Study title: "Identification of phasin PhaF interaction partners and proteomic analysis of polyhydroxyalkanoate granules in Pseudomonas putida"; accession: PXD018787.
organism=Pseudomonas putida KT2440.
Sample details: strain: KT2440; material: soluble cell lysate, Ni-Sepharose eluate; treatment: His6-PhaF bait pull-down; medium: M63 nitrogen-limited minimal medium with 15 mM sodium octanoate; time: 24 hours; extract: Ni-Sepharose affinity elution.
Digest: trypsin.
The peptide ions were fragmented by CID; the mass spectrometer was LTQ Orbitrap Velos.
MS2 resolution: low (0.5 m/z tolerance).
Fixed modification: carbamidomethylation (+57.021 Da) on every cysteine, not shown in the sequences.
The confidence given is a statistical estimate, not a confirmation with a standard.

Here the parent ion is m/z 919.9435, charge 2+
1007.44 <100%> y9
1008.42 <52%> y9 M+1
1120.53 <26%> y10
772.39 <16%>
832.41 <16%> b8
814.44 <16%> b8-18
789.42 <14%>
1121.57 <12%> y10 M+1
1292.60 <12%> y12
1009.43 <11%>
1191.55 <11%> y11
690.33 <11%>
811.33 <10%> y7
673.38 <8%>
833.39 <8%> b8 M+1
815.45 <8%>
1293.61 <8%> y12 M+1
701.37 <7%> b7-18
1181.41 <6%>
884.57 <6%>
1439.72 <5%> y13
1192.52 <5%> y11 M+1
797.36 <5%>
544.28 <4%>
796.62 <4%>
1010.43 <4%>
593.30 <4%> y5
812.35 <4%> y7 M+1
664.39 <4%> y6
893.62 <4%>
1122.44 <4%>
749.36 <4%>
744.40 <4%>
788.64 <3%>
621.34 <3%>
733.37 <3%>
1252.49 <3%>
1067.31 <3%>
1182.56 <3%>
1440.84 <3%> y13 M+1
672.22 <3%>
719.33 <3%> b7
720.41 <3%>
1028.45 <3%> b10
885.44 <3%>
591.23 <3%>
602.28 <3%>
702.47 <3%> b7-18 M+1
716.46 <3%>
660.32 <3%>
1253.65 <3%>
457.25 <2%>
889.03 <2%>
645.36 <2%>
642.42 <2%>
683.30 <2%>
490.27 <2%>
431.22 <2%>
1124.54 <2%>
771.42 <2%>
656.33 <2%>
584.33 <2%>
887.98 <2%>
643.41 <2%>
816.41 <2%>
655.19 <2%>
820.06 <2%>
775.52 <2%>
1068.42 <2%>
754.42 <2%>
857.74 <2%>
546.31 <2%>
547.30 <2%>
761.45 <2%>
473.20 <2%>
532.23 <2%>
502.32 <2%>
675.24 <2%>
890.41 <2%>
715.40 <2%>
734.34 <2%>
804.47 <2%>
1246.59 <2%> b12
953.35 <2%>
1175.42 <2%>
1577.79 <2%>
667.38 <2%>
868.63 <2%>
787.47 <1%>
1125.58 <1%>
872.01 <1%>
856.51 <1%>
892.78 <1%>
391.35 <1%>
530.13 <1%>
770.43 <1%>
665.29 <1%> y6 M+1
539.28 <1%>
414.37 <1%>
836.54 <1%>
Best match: VGDQFTALPVFATDDSR
P(correct): 0.99
Formula: C81H123N21O28; Calculated mass: 1837.8846 Da; Source protein: Basic-amino-acid specific porin OprD (oprD, Q88NK1); Location: 137-153; Protein's organism: Pseudomonas putida; Measured neutral mass: 1837.872 Da